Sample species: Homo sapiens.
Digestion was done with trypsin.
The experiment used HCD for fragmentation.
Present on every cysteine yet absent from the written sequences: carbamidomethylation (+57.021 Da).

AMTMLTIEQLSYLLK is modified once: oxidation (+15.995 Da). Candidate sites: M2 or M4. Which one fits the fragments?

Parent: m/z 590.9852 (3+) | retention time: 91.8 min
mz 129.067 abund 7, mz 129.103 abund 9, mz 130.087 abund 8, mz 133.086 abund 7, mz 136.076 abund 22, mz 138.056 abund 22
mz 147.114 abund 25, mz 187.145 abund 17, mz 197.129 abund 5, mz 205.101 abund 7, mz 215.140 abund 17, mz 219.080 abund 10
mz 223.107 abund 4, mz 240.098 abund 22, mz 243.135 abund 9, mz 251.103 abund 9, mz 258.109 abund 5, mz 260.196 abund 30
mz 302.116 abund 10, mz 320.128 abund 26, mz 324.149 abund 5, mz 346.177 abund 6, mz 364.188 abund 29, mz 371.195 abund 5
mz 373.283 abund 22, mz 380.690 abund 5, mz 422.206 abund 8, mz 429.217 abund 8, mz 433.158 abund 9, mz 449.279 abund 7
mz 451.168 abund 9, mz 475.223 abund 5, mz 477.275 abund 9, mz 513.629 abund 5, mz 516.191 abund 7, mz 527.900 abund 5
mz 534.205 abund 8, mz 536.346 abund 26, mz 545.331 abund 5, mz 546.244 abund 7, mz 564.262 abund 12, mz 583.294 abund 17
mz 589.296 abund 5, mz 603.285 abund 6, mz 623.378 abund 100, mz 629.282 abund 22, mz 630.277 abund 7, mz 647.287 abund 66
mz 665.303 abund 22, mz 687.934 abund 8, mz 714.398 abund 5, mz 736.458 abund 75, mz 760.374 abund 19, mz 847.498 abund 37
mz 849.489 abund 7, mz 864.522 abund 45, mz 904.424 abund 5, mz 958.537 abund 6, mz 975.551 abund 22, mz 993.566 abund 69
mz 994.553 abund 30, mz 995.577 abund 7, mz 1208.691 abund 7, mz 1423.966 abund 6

Checked against b2 at 219.080 and b3 at 320.128: M2 fits, no fit for M4. M2 bears the modification, and the peptide is AM(+15.99)TMLTIEQLSYLLK.

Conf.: secure
Matched peaks: y1-18 at 129.103, y1-17 at 130.087, Imm-Y at 136.076, y1 at 147.114, y3(2+) at 187.145, internal-LT-18 at 197.129, internal-LT at 215.140, b2 at 219.080, internal-SY-28 at 223.107, internal-EQ-18 at 240.098, internal-IE at 243.135, internal-SY at 251.103, internal-EQ at 258.109, y2 at 260.196, b3-18 at 302.116, b3 at 320.128, internal-LSY-18 at 346.177, internal-LSY at 364.188, internal-IEQ at 371.195, y3 at 373.283, b4-18 at 433.158, b4 at 451.168, internal-LSYL at 477.275, y4 at 536.346, b5-18 at 546.244, y5 at 623.378, b6-18 at 647.287, b6 at 665.303, y6 at 736.458, b7-18 at 760.374, y7-17 at 847.498, y7 at 864.522, y8-18 at 975.551, y8 at 993.566